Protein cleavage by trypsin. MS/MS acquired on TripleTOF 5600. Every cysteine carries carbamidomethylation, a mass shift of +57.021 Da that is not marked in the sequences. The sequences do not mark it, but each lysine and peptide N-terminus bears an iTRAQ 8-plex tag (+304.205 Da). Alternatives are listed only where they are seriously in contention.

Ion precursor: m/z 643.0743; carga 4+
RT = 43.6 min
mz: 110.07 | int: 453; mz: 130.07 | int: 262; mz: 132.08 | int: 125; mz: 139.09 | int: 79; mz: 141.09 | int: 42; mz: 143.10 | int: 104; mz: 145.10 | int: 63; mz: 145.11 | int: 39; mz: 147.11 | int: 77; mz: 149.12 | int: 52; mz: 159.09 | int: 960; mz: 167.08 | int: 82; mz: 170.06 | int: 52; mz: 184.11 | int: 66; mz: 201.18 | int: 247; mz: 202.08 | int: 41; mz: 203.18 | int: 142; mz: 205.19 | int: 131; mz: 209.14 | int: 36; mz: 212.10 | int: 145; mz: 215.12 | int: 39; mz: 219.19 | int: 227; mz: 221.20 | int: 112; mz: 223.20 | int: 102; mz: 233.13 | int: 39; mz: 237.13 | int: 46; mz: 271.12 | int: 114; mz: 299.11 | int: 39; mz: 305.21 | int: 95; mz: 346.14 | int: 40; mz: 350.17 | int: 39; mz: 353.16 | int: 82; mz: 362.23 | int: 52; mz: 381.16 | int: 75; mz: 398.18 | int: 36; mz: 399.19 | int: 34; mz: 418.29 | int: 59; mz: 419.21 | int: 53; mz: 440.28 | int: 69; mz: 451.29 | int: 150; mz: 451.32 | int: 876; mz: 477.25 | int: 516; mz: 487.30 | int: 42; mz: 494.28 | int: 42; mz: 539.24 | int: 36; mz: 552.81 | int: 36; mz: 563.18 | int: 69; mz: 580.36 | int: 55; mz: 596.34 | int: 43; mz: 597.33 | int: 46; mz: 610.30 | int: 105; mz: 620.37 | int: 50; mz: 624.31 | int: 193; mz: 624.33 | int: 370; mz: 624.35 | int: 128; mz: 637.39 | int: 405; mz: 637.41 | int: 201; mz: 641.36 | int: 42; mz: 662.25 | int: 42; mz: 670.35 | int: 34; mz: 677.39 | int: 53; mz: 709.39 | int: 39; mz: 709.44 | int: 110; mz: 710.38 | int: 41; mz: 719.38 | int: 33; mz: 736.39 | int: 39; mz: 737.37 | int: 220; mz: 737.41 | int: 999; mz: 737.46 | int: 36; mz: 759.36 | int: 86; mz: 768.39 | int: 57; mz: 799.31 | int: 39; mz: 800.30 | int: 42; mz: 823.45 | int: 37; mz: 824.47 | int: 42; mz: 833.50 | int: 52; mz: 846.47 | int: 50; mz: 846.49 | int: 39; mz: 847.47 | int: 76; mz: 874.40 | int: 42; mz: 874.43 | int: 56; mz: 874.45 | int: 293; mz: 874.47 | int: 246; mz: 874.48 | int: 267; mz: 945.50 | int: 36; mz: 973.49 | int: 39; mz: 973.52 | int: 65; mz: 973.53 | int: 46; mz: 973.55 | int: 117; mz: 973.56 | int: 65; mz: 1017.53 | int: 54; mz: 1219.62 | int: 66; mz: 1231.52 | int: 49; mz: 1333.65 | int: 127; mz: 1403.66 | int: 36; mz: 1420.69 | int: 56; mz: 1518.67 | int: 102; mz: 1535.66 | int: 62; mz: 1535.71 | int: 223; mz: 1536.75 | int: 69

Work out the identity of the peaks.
[(110.07, "imm(H)"), (159.09, "imm(W)"), (184.11, "internal-PN-CO"), (212.10, "internal-PN"), (237.13, "internal-HV"), (305.21, "cleaved tag"), (362.23, "b1"), (398.18, "internal-PNW"), (451.32, "y1"), (477.25, "b2"), (596.34, "a3"), (610.30, "b8 2+"), (620.37, "y2-NH3"), (624.33, "b3"), (637.39, "y2"), (737.41, "b4"), (759.36, "b11-H2O 2+"), (846.47, "a5"), (874.47, "b5"), (973.49, "y13 2+"), (973.53, "b6"), (1017.53, "y5-NH3"), (1219.62, "b8"), (1333.65, "b9"), (1403.66, "b10-NH3"), (1420.69, "b10"), (1518.67, "b11-NH3"), (1535.71, "b11")]

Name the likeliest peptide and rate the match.
GDFIHVMDNSDPNWWK (firm)